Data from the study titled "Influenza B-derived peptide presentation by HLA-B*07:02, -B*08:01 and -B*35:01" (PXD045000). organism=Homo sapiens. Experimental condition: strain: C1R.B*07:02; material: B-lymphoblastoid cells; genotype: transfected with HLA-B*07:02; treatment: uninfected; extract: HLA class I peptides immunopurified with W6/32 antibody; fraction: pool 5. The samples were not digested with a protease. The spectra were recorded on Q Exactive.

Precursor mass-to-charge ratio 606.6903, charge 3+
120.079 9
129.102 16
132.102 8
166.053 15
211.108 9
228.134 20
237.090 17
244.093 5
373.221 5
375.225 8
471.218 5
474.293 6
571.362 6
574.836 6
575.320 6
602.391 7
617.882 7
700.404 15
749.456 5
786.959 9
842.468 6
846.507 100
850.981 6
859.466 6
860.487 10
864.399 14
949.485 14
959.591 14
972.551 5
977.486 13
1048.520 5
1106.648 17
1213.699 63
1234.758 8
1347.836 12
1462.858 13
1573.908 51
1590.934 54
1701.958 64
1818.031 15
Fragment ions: 120.079 is immonium F; 129.102 is y1-H2O+; 211.108 is b2-NH3+; 228.134 is b2+; 244.093 is int(QD); 373.221 is int(PFK); 375.225 is y3+; 471.218 is b4+; 474.293 is y4+; 571.362 is int(PFKVV); 602.391 is y5+; 617.882 is y10++; 700.404 is int(PFKVVE); 749.456 is y6+; 786.959 is y13-H2O++; 846.507 is y7+; 850.981 is y14-H2O++; 859.466 is b7+; 959.591 is y8+; 972.551 is b8+; 1106.648 is y9+; 1234.758 is y10+; 1347.836 is y11+; 1462.858 is y12+; 1573.908 is y13-NH3+; 1590.934 is y13+; 1701.958 is y14-NH3+
Candidate: VQQDIKFLPFKVVEK (confidence 99%)
PTMs: none | Chemical formula: C87H140N20O22 | Calculated monoisotopic mass: 1817.0451 Da | Explained intensity: 72% | Bond coverage: 11 of 14 | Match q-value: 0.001 | Protein: Endoplasmic reticulum chaperone BiP (HSPA5, P11021) | Taxon: Homo sapiens